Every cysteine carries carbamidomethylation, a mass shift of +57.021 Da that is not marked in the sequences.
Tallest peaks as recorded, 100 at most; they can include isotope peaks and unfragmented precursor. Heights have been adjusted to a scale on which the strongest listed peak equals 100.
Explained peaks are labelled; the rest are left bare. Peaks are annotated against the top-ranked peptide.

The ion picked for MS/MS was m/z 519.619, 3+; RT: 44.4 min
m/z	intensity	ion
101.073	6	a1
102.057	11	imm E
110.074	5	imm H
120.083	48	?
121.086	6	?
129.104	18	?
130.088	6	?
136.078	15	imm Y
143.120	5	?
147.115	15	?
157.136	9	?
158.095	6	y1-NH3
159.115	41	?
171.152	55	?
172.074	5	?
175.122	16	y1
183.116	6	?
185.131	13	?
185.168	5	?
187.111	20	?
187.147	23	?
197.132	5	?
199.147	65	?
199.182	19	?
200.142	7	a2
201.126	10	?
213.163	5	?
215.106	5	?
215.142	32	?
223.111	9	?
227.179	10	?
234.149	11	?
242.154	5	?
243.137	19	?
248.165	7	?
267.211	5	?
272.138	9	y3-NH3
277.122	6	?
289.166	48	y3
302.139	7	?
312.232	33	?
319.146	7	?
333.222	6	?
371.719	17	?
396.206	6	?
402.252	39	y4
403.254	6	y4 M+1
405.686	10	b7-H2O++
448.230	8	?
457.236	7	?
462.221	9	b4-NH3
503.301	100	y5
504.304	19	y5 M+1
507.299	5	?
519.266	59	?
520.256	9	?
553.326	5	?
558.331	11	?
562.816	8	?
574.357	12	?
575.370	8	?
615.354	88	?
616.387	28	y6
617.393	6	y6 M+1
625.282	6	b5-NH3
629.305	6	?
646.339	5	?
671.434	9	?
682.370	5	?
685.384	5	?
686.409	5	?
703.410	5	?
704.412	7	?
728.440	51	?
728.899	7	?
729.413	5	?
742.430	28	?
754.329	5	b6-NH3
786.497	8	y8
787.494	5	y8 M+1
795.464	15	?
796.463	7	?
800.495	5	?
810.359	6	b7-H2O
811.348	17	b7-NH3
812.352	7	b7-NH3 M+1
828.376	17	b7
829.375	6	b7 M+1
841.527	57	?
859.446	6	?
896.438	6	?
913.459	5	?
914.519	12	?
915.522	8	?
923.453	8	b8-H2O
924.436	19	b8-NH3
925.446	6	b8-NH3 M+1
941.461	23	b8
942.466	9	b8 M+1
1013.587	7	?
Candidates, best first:
#1 QVNHYEGLITIGGR	very strong, 99%
Modifications: none
Calculated mass: 1555.8107 Da
Intensity explained: 31%
Cleavages seen: 7 of 13
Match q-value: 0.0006
Precursor neutral mass: 1555.835 Da
Residues whose order the peaks leave open: Q1-E6
Probably co-isolated: VVLLGGGPVTK [z=2] - y1 147.115, b2 199.147, y2 248.165, b3 312.232, y6 558.331, y7 615.354, y8 728.440, y9 841.527

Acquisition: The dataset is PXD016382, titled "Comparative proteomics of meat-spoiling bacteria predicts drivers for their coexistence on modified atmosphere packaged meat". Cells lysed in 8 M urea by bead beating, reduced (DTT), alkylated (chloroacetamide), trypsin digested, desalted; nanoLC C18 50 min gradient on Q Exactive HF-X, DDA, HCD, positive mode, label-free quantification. Sample conditions: material: bacterial cells; medium: meat simulation medium; time: exponential growth phase. The protein sample was treated with trypsin for digestion. The mass spectrometer used was Q Exactive HF-X, with HCD as the fragmentation method.